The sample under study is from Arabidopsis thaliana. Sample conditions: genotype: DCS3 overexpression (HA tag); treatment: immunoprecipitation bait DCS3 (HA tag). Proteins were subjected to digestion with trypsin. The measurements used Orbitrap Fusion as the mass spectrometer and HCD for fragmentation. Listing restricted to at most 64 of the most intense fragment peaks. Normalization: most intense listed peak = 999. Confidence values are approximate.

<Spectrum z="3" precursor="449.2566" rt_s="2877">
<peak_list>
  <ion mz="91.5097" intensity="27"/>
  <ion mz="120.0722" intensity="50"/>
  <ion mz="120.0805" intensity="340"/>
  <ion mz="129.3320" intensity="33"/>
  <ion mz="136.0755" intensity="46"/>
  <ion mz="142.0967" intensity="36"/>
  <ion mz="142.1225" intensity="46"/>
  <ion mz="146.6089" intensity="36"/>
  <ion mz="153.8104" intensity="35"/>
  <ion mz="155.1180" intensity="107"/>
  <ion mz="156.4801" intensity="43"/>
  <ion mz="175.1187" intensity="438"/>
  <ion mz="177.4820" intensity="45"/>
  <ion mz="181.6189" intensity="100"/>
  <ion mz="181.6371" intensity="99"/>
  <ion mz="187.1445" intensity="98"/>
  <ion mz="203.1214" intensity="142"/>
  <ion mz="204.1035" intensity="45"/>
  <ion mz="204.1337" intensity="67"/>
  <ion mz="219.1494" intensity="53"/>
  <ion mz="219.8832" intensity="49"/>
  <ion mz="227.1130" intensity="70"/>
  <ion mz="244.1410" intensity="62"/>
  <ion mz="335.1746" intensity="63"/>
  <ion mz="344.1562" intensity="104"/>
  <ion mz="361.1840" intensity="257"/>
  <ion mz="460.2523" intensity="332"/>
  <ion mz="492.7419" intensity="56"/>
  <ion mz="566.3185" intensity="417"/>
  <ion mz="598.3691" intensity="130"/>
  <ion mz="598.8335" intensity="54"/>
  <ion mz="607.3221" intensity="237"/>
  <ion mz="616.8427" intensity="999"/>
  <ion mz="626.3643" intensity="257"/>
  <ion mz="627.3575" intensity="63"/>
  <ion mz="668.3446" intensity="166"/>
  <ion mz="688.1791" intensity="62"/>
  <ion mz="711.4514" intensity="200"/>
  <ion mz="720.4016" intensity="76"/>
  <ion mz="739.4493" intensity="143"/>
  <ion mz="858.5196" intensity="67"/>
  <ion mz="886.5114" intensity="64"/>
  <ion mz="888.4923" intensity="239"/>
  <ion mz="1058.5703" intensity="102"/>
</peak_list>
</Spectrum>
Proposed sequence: ITSRPAIFVADR
Match confidence: high, 99%
Mods: none
Formula: C60H100N18O17
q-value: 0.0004
Precursor neutral mass: 1344.748 Da
Assignments: 120.0805 = imm. F, 175.1187 = y1, 187.1445 = a2, 244.1410 = int SR, 344.1562 = y3-NH3, 361.1840 = y3, 460.2523 = y4, 566.3185 = y10++, 598.3691 = a6, 607.3221 = y5, 616.8427 = y11++, 626.3643 = b6, 711.4514 = a7, 720.4016 = y6, 739.4493 = b7, 858.5196 = a8, 886.5114 = b8, 888.4923 = y8